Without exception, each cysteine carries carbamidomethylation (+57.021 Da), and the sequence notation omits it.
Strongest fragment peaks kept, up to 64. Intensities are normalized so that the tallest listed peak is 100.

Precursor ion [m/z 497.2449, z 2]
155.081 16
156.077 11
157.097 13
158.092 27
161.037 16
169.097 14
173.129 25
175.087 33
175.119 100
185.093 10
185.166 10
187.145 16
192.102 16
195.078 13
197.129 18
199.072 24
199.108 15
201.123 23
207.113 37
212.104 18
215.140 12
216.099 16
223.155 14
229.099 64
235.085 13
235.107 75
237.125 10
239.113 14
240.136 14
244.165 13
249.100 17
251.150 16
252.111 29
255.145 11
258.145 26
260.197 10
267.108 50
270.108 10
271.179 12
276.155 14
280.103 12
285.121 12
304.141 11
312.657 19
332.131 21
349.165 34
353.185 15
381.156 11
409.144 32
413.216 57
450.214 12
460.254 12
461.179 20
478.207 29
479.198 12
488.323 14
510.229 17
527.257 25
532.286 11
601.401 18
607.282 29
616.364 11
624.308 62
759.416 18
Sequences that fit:
1. GTVFAMDPR	90%
Formula: C43H68N12O13S
Monoisotopic mass: 992.4750 Da
Backbone bonds with an ion: 3 of 8
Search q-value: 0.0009
Protein match: Transcriptional activator GLI3 (GLI3, P10071)
Organism: Homo sapiens
Peak identities:
| m/z | ion |
|---|---|
| 158.092 | y1-NH3 |
| 175.119 | y1 |
| 240.136 | b3-H2O |
| 255.145 | y2-NH3 |
| 258.145 | b3 |
| 607.282 | b6 |

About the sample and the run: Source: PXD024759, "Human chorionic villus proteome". In terms of species, the sample is from Homo sapiens. Experimental condition: material: chorionic villus. The digesting enzyme was trypsin. Instrument for these spectra: Q Exactive.